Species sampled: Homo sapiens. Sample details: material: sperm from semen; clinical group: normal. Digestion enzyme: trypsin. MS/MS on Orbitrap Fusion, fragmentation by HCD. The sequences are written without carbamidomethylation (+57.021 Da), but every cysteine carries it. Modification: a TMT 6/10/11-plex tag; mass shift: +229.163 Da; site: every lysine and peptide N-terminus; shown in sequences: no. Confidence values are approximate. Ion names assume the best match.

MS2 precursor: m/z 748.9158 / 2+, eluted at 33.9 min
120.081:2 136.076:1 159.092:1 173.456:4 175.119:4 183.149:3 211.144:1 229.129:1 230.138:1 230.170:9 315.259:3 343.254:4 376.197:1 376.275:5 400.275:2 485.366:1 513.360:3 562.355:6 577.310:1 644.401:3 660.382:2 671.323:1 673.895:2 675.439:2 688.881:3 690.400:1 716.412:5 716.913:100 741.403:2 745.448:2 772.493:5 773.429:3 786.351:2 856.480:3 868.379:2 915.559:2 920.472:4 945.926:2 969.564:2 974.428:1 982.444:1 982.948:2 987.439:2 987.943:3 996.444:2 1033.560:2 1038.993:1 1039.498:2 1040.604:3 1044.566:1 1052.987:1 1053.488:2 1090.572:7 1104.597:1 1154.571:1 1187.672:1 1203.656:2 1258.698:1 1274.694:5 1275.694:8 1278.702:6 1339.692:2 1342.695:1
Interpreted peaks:
- 175.119: y1 +R
- 1154.571: y10
- 343.254: b1 +L
- 400.275: b2 +G
- 513.360: b3 +L
- 644.401: b4 +M
- 920.472: b6 +EM[Oxidation]
- 1033.560: b7 +I
- 1104.597: b8 +A
- 229.129: y2-NH3
- 376.197: y3-NH3
- 660.382: y6-CH4SO
- 1090.572: y10-CH4SO
- 856.480: b6-CH4SO
- 969.564: b7-CH4SO
- 1040.604: b8-CH4SO
- 1187.672: b9-CH4SO
- 1258.698: b10-CH4SO
- 315.259: a1
- 485.366: a3
- 716.913: parent-CH4SO 2+
- 120.081: immonium F
- 230.170: whole tag
Proposed sequence: LGLMEM[Oxidation]IAFAR
Confidence: 0.90
Elemental formula: C64[13C]4H114N15[15N]O17S2
Calculated monoisotopic mass: 1495.8094 Da
Precursor mass error: +5.1 ppm
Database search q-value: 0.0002
Source protein: Glycerol-3-phosphate dehydrogenase 1-like protein (GPD1L, Q8N335)
Residues: 232-242
Species: Homo sapiens
Precursor neutral mass: 1495.817 Da
Residues whose order the peaks leave open: E5-M6, F9-A10